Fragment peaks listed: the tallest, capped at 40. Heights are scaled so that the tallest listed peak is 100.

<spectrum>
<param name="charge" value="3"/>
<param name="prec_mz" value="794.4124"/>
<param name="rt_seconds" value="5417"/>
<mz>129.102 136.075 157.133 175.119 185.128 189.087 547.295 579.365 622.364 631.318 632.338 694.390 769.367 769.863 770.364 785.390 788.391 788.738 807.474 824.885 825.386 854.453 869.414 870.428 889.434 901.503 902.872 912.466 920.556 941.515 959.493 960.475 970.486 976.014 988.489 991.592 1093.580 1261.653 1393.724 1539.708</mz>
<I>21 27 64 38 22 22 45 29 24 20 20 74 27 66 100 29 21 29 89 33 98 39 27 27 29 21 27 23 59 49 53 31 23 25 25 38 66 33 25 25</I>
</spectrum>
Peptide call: STLEKDNTVGTDEALLDIYRK (0.99)
Modified residues: none
Calculated mass: 2380.2122 Da
Error: +1.3 ppm
Intensity explained: 49%
Bonds covered: 11 of 20
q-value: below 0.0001
Precursor neutral mass: 2380.215 Da
Residues the ladder does not order: S1-T2, L3-E4, K5-D6, G10-E13, I18-K21
Peaks accounted for: 579.365 y4, 694.390 y5, 807.474 y6, 920.556 y7, 991.592 y8, 1393.724 y12, 854.453 y15++, 976.014 y17++, 189.087 b2, 788.391 b7, 889.434 b8, 988.489 b9, 129.102 y1-H2O, 770.364 b7-H2O, 970.486 b9-H2O, 788.738 p-NH3+++, 157.133 int(AL-CO), 185.128 int(AL), 136.075 imm. Y

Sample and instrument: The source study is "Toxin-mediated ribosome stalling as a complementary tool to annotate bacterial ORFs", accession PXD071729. The sample comes from Mycobacterium tuberculosis H37Rv. The protease used was trypsin. Data acquired on Orbitrap Eclipse.